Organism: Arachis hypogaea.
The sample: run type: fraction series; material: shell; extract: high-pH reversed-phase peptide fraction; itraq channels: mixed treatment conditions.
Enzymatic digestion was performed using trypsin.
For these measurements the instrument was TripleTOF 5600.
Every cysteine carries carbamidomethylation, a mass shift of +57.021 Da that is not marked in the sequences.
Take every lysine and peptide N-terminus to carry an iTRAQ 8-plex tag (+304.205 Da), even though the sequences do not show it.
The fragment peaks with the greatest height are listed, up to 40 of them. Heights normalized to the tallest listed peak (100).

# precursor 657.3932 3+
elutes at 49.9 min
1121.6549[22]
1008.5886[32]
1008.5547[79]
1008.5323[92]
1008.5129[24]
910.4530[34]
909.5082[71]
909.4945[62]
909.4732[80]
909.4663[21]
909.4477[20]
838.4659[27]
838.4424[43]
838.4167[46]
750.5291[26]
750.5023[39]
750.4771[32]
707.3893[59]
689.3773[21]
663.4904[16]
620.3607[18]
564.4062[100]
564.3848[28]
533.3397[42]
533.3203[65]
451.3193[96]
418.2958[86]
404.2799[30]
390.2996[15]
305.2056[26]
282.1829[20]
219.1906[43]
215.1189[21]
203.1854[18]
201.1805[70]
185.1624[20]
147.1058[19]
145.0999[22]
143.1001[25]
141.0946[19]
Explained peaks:
y1 451.3193
y2 564.4062
y4 750.5023
b1 418.2958
b2 533.3203
b3 620.3607
b4 707.3893
b5 838.4167
b6 909.4663
b7 1008.5323
b4-H2O 689.3773
a1 390.2996
Ranking: {"IN(deam)SSMAVLVSVLK": "confident, 99%"}
Mods: deamidation on N2
Elemental formula: C74[13C]14H156N20[15N]2O25S
Calculated monoisotopic mass: 1969.1743 Da
Mass error: -8.4 ppm
Intensity explained: 40%
Backbone bonds with an ion: 10 of 12
Residues the ladder does not order: L8-V9, S10-V11